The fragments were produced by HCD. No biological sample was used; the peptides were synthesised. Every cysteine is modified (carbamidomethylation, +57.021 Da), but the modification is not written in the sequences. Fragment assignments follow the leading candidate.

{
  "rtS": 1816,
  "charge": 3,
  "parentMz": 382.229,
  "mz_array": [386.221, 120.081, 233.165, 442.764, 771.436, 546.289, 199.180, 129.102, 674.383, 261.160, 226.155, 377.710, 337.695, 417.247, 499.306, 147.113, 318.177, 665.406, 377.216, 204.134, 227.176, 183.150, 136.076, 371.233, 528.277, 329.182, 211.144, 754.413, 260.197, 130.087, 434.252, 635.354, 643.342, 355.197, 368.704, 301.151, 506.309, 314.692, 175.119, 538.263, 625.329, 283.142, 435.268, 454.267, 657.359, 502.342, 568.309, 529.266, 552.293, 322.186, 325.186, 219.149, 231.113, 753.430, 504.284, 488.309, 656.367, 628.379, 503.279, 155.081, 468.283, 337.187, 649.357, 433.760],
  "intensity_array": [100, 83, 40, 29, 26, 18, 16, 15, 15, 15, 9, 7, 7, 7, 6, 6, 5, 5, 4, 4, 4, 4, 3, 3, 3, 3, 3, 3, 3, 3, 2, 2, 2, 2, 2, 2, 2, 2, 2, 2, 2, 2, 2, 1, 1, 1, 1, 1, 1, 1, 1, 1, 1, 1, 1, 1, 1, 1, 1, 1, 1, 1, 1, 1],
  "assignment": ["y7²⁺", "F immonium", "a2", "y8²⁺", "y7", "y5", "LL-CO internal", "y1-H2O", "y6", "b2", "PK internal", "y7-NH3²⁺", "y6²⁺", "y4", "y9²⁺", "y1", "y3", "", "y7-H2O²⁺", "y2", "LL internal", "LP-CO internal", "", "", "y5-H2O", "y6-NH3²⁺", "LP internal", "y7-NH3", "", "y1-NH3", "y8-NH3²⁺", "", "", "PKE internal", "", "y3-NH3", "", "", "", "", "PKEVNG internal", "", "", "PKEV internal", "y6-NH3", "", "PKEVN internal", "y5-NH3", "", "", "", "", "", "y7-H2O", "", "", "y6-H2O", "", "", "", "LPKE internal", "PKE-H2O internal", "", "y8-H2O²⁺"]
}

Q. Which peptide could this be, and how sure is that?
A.
#1 FLLPKEVNGK (0.99)

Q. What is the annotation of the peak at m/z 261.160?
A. m/z 261.160 is due to b2, that is, the first 2 residues (FL), charge 1+.

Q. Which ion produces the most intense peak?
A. The signal at m/z 386.221 is annotated y7²⁺: the last 7 residues (PKEVNGK), charge 2+.

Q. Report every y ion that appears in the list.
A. y1, y2, y3, y4, y5, y6, y7, y8 and y9.